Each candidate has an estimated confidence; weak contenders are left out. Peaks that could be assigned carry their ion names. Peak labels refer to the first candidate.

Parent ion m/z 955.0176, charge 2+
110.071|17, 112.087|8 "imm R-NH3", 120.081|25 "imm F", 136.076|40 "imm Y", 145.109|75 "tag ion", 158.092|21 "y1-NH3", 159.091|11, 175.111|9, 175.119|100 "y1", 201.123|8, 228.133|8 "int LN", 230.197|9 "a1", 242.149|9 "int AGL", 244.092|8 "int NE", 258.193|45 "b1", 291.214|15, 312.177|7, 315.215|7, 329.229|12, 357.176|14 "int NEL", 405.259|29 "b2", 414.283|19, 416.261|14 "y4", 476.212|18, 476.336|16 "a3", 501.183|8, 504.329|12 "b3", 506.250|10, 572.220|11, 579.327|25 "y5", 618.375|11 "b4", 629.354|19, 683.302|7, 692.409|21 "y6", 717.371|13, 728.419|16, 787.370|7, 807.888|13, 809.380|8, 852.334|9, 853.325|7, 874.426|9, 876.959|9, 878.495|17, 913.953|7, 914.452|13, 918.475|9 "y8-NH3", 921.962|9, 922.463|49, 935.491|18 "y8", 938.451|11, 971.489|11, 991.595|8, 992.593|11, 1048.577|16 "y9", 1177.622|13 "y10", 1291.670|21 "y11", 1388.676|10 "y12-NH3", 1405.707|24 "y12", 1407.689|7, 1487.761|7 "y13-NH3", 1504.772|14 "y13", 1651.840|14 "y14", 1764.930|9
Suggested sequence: [iTRAQ4plex]-IFVNNELNELYAGLR
Chance of being right: 0.99
Formula: C84[13C]3H137N22[15N]O25; Monoisotopic mass: 1908.0227 Da; Error: -1.1 ppm; Taxon: Mus musculus; Neutral mass: 1908.021 Da

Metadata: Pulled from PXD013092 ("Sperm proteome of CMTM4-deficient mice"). Sample from Mus musculus. The sample: material: sperm; itraq mix: Cmtm4 knockout and wild type. Digestion enzyme: trypsin. Instrument = Q Exactive.